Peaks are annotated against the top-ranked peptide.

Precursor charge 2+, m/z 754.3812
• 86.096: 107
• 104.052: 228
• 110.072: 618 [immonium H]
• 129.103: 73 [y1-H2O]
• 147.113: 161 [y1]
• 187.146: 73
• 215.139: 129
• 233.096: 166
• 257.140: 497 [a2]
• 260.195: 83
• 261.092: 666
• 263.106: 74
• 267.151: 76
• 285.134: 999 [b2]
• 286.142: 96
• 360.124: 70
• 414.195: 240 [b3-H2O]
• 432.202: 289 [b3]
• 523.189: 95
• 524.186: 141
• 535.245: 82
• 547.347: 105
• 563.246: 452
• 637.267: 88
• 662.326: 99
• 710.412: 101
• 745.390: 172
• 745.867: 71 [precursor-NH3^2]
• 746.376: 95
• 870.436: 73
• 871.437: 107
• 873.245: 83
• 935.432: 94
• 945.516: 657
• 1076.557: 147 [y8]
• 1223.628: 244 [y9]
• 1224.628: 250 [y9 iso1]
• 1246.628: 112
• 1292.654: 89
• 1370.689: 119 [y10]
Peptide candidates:
  HFFRTRDNWTK (confidence 0.90)
Modifications: none | Calculated mass: 1506.7480 Da | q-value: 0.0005 | Neutral mass: 1506.748 Da

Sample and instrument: Protease used: trypsin. Fragmented by CID.